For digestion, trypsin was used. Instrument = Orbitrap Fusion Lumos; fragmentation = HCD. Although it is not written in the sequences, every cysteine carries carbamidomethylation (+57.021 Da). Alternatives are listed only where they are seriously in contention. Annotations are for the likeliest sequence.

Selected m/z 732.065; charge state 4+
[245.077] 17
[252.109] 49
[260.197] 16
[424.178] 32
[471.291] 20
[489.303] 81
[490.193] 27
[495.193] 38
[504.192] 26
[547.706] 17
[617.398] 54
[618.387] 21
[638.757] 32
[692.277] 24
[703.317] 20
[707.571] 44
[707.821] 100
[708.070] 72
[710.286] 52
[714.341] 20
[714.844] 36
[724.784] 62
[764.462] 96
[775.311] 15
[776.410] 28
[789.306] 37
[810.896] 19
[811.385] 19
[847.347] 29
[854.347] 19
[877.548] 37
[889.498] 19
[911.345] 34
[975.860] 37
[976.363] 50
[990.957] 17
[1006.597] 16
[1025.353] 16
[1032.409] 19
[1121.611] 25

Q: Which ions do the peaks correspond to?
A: 260.197: y2; 489.303: y5; 617.398: y6; 764.462: y7; 877.548: y8; 1006.597: y9; 1121.611: y10; 252.109: b2; 495.193: b4; 710.286: b6; 847.347: b7; 424.178: b7(2+); 504.192: b8(2+); 547.706: b9(2+); 471.291: y5-H2O; 810.896: y15-H3PO4(2+); 990.957: y18-H3PO4(2+); 692.277: b6-H2O; 638.757: b11-H3PO4(2+); 724.784: b13-H3PO4(2+); 789.306: b14-H3PO4(2+); 911.345: b16-H3PO4(2+); 975.860: b17-H3PO4(2+); 1032.409: b18-H3PO4(2+); 707.571: prec-H3PO4(4+); 245.077: internal-DE; 707.821: prec-H3PO4(4+) isotope; 708.070: prec-H3PO4(4+) 2nd isotope; 976.363: b17-H3PO4(2+) isotope

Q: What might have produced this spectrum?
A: HNQDSQHCSLS[Phospho]GDEEDELFKGATLK, highly likely, 95%